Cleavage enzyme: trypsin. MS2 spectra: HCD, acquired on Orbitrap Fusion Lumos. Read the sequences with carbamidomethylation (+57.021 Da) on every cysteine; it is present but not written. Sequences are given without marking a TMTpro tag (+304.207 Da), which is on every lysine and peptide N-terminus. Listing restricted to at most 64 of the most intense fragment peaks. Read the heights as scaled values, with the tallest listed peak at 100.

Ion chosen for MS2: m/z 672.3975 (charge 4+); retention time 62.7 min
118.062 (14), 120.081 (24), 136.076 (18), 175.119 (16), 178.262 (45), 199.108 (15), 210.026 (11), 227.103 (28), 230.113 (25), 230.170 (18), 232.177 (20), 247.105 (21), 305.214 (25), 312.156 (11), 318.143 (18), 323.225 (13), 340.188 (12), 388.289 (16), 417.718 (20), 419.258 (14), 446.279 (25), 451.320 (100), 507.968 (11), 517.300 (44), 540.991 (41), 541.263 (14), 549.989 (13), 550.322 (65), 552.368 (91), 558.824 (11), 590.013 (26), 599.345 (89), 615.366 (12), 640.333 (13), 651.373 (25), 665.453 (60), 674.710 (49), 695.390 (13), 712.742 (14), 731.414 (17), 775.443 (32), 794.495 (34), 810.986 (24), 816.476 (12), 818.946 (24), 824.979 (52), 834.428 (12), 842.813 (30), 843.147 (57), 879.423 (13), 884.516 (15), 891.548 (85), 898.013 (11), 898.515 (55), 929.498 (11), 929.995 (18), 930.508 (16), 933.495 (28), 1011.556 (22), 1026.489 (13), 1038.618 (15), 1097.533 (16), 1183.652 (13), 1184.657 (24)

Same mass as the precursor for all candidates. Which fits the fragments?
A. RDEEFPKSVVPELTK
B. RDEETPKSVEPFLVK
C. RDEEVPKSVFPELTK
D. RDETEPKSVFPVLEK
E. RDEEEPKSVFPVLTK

Chosen: C (RDEEVPKSVFPELTK).

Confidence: high, 99%
Peak identities: 451.320 y1+, 552.368 y2+, 665.453 y3+, 794.495 y4+, 891.548 y5+, 446.279 y5++, 1038.618 y6+, 834.428 b4+, 417.718 b4++, 933.495 b5+, 775.443 b8++, 517.300 b8+++, 824.979 b9++, 550.322 b9+++, 898.515 b10++, 599.345 b10+++, 1011.556 b12++, 674.710 b12+++, 199.108 internal-PE-CO, 227.103 internal-PE, 340.188 internal-PEL, 120.081 F immonium, 305.214 tag ion